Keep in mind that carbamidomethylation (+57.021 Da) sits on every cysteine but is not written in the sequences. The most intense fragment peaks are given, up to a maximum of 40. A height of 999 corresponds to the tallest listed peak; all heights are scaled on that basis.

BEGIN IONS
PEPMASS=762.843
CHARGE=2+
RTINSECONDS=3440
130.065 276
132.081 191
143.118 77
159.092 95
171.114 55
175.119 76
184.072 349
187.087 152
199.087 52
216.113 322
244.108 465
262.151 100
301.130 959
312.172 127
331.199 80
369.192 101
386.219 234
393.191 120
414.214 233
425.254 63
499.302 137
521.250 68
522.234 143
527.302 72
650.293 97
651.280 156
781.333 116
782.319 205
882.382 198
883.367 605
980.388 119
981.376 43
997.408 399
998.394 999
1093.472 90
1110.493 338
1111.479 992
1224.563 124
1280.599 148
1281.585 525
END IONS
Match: GWGLLDTMEQ(deam)MSR (confident, 99%)
Modifications: deamidation on Q10 | Molecular formula: C64H101N17O22S2 | Monoisotopic mass: 1523.6749 Da | Explained intensity: 72% | Source protein: Carboxylesterase 3 (CES3, Q6UWW8) | Position in protein: 355-367 | Organism: Homo sapiens | Measured neutral mass: 1523.671 Da
Ion assignments: int. GL-CO (143.118) | immonium W (159.092) | int. GL (171.114) | y(1) (175.119) | a(2) (216.113) | b(2) (244.108) | y(2) (262.151) | b(3) (301.130) | a(4) (386.219) | y(3) (393.191) | b(4) (414.214) | a(5) (499.302) | y(4) (522.234) | b(5) (527.302) | y(5) (651.280) | y(6) (782.319) | y(7) (883.367) | y(8)-H2O (980.388) | y(8)-NH3 (981.376) | y(8) (998.394) | y(9)-H2O (1093.472) | y(9) (1111.479) | y(10) (1224.563) | y(11) (1281.585)

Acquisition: Sample organism: Homo sapiens. Proteins were proteolysed with trypsin. The method of fragmentation was HCD.